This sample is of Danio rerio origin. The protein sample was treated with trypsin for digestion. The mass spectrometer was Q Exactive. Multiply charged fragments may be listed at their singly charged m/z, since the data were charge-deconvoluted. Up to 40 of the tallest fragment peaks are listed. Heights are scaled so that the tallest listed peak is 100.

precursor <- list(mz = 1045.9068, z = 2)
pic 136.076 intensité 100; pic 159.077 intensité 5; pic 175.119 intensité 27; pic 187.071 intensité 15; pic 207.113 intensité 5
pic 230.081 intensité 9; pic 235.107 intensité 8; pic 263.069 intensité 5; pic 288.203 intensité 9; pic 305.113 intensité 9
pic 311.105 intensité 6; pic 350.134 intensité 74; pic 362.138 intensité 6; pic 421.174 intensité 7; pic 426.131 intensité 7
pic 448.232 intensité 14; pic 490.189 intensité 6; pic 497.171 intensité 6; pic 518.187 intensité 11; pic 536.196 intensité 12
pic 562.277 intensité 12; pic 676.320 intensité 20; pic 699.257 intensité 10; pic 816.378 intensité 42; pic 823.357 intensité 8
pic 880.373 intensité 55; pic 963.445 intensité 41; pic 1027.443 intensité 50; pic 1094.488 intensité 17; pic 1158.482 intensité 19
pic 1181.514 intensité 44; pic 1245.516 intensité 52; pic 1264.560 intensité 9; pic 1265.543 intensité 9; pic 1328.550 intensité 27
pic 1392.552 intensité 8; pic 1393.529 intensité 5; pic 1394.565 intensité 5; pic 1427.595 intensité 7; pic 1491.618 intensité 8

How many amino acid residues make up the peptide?
The peptide has 17 residues.

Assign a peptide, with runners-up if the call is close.
GEYADYM(ox)SMFGM(ox)NNC(cam)IR (99%)

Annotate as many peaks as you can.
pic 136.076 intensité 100 [Imm-Y]; pic 159.077 intensité 5 [a2]; pic 175.119 intensité 27 [y1]; pic 187.071 intensité 15 [b2]; pic 207.113 intensité 5 [int(YA-CO)]
pic 230.081 intensité 9 [none]; pic 235.107 intensité 8 [int(YA)]; pic 263.069 intensité 5 [none]; pic 288.203 intensité 9 [y2]; pic 305.113 intensité 9 [none]
pic 311.105 intensité 6 [int(YM(ox))]; pic 350.134 intensité 74 [b3]; pic 362.138 intensité 6 [none]; pic 421.174 intensité 7 [b4]; pic 426.131 intensité 7 [int(DYM(ox))]
pic 448.232 intensité 14 [y3]; pic 490.189 intensité 6 [none]; pic 497.171 intensité 6 [int(ADYM(ox))]; pic 518.187 intensité 11 [b5-H2O]; pic 536.196 intensité 12 [b5]
pic 562.277 intensité 12 [y4]; pic 676.320 intensité 20 [y5]; pic 699.257 intensité 10 [b6]; pic 816.378 intensité 42 [y7-CH4SO]; pic 823.357 intensité 8 [y6]
pic 880.373 intensité 55 [y7]; pic 963.445 intensité 41 [y8-CH4SO]; pic 1027.443 intensité 50 [y8]; pic 1094.488 intensité 17 [y9-CH4SO]; pic 1158.482 intensité 19 [y9]
pic 1181.514 intensité 44 [y10-CH4SO]; pic 1245.516 intensité 52 [y10]; pic 1264.560 intensité 9 [none]; pic 1265.543 intensité 9 [none]; pic 1328.550 intensité 27 [y11-CH4SO]
pic 1392.552 intensité 8 [y11]; pic 1393.529 intensité 5 [none]; pic 1394.565 intensité 5 [none]; pic 1427.595 intensité 7 [none]; pic 1491.618 intensité 8 [y12-CH4SO]

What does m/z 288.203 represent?
Identity of m/z 288.203: y2 - the last 2 residues (IR), charge 1+.